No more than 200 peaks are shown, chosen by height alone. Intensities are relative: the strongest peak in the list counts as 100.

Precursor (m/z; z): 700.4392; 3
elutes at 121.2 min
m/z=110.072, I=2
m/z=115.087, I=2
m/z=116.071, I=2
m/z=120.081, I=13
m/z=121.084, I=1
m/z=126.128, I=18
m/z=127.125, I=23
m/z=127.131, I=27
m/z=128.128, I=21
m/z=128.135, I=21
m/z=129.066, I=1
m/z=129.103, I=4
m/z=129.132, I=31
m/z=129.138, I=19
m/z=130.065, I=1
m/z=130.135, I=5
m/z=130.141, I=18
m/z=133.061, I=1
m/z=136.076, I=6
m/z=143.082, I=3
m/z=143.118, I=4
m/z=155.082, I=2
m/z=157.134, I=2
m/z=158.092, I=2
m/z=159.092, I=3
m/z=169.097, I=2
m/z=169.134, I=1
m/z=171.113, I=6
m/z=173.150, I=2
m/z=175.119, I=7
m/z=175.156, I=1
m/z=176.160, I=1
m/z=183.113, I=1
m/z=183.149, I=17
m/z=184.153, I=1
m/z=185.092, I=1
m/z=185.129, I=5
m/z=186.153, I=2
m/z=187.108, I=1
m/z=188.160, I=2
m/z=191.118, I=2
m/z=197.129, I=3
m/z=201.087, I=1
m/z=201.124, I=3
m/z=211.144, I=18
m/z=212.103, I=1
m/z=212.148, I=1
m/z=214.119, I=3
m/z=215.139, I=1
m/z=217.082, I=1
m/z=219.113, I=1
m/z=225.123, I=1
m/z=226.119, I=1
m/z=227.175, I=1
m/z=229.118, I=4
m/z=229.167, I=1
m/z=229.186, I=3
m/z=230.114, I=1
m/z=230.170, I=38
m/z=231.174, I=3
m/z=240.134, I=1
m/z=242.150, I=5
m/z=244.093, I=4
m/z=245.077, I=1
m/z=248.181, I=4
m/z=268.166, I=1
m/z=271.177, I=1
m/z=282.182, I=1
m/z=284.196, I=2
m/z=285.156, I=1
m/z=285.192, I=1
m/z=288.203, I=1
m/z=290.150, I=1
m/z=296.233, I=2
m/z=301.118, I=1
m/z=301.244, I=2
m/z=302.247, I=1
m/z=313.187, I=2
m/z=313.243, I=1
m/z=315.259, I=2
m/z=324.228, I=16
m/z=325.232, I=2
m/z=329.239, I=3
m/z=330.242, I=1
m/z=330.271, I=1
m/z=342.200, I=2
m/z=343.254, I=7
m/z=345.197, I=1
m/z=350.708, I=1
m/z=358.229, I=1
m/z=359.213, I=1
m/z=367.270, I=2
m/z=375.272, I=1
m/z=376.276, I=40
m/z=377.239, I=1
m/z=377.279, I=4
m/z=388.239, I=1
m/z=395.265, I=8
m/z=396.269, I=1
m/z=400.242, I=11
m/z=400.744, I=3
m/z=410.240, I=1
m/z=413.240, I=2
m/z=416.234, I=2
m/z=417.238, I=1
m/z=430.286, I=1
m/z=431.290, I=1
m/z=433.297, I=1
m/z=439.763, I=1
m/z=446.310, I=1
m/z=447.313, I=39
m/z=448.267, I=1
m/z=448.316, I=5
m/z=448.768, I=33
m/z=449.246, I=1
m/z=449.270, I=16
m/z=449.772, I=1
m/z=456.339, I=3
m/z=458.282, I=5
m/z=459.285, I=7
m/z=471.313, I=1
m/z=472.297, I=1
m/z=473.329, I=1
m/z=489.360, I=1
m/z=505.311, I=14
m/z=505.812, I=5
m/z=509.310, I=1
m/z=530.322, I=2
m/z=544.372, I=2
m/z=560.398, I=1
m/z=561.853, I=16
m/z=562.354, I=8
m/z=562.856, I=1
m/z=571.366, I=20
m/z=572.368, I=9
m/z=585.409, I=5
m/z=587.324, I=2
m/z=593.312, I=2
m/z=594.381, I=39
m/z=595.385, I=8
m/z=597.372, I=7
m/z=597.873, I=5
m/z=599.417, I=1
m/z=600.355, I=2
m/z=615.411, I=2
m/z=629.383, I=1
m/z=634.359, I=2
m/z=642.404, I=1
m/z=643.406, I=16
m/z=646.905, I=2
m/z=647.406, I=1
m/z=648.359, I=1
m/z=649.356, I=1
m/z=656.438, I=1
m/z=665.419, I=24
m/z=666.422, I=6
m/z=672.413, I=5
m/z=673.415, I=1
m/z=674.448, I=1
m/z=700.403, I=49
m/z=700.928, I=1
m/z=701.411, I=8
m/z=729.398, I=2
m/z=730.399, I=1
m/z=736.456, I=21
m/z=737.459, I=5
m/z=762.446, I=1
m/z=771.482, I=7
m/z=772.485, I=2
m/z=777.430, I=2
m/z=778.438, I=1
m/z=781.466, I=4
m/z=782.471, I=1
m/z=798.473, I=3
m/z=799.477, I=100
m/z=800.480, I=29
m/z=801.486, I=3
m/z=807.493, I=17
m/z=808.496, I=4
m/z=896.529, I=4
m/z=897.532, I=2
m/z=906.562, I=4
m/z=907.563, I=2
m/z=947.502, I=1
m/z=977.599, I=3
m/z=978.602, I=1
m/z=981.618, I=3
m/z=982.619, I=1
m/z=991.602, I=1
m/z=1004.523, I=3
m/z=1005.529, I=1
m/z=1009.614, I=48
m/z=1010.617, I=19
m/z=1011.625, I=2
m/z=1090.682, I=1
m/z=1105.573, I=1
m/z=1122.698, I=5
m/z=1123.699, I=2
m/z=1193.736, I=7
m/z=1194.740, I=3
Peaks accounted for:
mz,ion
376.276,y1 +K[+229.1629]
447.313,y2 +A
594.381,y3 +F
665.419,y4 +A
736.456,y5 +A
807.493,y6 +A
906.562,y7 +V
977.599,y8 +A
1090.682,y9 +L
343.254,b1 +[+229.1629]-L
456.339,b2 +I
571.366,b3 +D
799.477,b5 +EV
896.529,b6 +P
1009.614,b7 +I
1122.698,b8 +L
1193.736,b9 +A
430.286,y2-NH3
647.406,y4-H2O
642.404,y11-NH3^2+
781.466,b5-H2O
991.602,b7-H2O
315.259,a1
771.482,a5
981.618,a7
115.087,AA-CO internal
143.082,AA internal
143.118,AV-CO internal
157.134,LA-CO internal
169.134,VP-CO internal
171.113,AV internal
183.149,PI-CO internal
185.129,LA internal
191.118,AF-CO internal
197.129,VP internal
201.124,ID-CO internal
211.144,PI internal
214.119,AAA internal
217.082,DE-CO internal
219.113,AF internal
227.175,IL internal
229.118,ID internal
242.150,AVA internal
245.077,DE internal
284.196,LAV internal
290.150,AAF internal
313.187,AVAA internal
324.228,PIL internal
395.265,PILA internal
120.081,immonium F
230.170,whole tag
126.128,reporter
127.125,reporter
127.131,reporter
128.128,reporter
128.135,reporter
129.132,reporter
129.138,reporter
130.135,reporter
130.141,reporter
121.084,immonium F isotope
184.153,PI-CO internal isotope
212.148,PI internal isotope
231.174,whole tag isotope
325.232,PIL internal isotope
377.279,y1 isotope
396.269,PILA internal isotope
448.316,y2 isotope
572.368,b3 isotope
595.385,y3 isotope
666.422,y4 isotope
737.459,y5 isotope
772.485,a5 isotope
782.471,b5-H2O isotope
800.480,b5 isotope
801.486,b5 2nd isotope
808.496,y6 isotope
897.532,b6 isotope
907.563,y7 isotope
978.602,y8 isotope
982.619,a7 isotope
1010.617,b7 isotope
1011.625,b7 2nd isotope
1123.699,b8 isotope
1194.740,b9 isotope
Best match: [+229.1629]-LIDEVPILAVAAAFAK[+229.1629]
P(correct): 0.99
Modified residues: a TMT 6/10/11-plex tag on the N-terminus and a TMT 6/10/11-plex tag on K16; Share of listed intensity explained: 70%; Bond coverage: 14 of 15; Taxon: Synechococcus elongatus; Stretches of unproven order: E4-V5

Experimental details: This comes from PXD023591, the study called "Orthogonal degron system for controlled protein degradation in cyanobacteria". Biological source: Synechococcus elongatus PCC 7942 = FACHB-805. Experimental condition: strain: PCC 7942; method: TMT labelling, nanoLC-MS/MS Q Exactive HF-X, HCD DDA; mixed conditions: uninduced, 2 h induced, 4 h induced degron system (3 replicates each). enzyme=trypsin.